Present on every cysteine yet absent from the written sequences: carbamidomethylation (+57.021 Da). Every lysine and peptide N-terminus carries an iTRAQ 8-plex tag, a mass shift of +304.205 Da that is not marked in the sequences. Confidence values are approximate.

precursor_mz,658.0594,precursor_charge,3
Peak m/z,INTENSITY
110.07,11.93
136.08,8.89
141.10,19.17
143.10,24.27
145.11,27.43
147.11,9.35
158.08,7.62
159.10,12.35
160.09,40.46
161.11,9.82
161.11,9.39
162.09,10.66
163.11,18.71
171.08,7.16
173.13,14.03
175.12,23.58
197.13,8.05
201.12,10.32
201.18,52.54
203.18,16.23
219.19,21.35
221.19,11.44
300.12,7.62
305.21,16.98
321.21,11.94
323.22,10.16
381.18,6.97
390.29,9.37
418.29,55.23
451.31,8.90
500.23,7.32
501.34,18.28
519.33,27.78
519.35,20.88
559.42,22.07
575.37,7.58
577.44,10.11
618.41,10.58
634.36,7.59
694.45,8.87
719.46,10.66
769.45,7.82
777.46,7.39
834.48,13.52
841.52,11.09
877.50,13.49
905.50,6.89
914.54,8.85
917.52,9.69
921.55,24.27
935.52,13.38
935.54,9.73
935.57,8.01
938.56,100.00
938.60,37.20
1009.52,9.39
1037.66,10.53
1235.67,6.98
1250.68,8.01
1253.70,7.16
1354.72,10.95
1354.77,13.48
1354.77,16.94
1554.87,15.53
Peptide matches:
  ITVTSEVPFSKR	99%
Modified residues: only the fixed ones | Theoretical neutral mass: 1971.1614 Da | Explained intensity: 38% | Bond coverage: 9 of 11 | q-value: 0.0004 | From protein: Large ribosomal subunit protein eL22 (Rpl22, P67984) | Protein's organism: Mus musculus | Neutral mass: 1971.156 Da | Order taken from the database: S5-E6, S10-K11
Assigned peaks: 938.56 is y5; 418.29 is b1; 519.33 is y6++; 921.55 is y5-NH3; 175.12 is y1; 519.35 is b2; 501.34 is b2-H2O; 305.21 is cleaved tag; 1554.87 is y11; 1354.77 is y9; 841.52 is y4; 719.46 is b4; 618.41 is b3; 935.54 is b6; 917.52 is b6-H2O; 390.29 is a1; 694.45 is y3; 1253.70 is y8

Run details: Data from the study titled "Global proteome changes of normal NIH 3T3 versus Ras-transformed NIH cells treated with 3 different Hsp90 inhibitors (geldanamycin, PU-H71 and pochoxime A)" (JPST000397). Source organism: Mus musculus. Sample details: material: cultured fibroblast cells; time: 24 h treatment; medium: DMEM with 10% fetal bovine serum; mixed in run: normal NIH-3T3 and Ras-transformed NIH-3T3 cells treated with vehicle (DMSO), geldanamycin, PU-H71 or pochoxime A. The proteins had been digested by trypsin. The instrument was TripleTOF 5600.